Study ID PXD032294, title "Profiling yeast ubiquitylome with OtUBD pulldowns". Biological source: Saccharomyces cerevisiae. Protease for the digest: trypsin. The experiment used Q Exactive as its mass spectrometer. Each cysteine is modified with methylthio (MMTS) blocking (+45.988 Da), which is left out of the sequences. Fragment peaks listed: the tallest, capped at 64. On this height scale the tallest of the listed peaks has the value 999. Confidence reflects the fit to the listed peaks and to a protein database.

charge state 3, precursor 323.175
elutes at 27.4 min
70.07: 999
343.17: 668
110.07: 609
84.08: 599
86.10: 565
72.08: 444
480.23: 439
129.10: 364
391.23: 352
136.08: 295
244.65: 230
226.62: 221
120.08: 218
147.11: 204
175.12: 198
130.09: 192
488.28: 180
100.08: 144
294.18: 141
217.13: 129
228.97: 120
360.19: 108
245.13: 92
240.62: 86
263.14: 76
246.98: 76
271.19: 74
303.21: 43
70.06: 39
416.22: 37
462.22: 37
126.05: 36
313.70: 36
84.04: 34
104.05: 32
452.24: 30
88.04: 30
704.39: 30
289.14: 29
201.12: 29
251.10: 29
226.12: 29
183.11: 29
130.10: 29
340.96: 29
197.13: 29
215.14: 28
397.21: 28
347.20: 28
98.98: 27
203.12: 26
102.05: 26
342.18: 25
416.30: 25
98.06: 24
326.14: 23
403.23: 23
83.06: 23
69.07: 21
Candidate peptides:
1. RADHPPFK, almost certain, 99%
Mods: none
Monoisotopic mass: 966.5035 Da
Intensity explained: 65%
Backbone bonds with an ion: 5 of 7
Protein match: E4 ubiquitin-protein ligase UFD2 (UFD2, P54860)
Position in protein: 297-304
Order not fixed by the main ion series: R1-D3
Interpreted peaks:
70.07  imm. P
84.08  imm. K-NH3
88.04  imm. D
110.07  imm. H
120.08  imm. F
129.10  y1-H2O
130.09  y1-NH3
147.11  y1
217.13  int. PF-CO
240.62  b4++
244.65  y4++
245.13  int. PF
289.14  b5++
294.18  y2
326.14  b3-NH3
342.18  int. PPF
343.17  b3
391.23  y3
452.24  a4
462.22  b4-H2O
480.23  b4
488.28  y4